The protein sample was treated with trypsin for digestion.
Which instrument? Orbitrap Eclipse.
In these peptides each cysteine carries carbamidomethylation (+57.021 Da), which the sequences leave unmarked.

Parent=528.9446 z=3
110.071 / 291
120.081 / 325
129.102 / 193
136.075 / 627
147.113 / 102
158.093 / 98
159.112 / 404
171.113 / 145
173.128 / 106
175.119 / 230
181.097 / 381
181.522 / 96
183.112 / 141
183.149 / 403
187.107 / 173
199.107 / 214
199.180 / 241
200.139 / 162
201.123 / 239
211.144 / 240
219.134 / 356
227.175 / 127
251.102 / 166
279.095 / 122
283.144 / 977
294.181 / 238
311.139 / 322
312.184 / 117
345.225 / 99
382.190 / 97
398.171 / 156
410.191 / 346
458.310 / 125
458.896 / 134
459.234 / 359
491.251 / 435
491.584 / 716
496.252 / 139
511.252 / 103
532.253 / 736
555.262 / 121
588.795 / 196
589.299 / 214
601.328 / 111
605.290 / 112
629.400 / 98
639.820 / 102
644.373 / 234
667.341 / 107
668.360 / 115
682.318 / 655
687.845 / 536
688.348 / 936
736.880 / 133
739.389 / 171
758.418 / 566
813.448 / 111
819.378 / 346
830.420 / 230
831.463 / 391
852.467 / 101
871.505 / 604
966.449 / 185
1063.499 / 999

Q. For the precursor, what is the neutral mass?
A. 1583.812 Da [(m/z − 1.00728) × 3].

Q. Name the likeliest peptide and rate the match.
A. LPPTLPFHGESAYR (firm)

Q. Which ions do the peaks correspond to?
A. y9 at 1063.499, y9²⁺ at 532.253, y13³⁺ isotope at 491.584, y6 at 682.318, imm(Y) at 136.075, y12²⁺ at 687.845, y13³⁺ at 491.251, a2 at 183.149, y7²⁺ at 410.191, y7 at 819.378, imm(F) at 120.081, imm(H) at 110.071, b2 at 211.144, y1 at 175.119, y8 at 966.449, y4 at 496.252, y12³⁺ at 458.896, y1-NH3 at 158.093, int. PFH at 382.190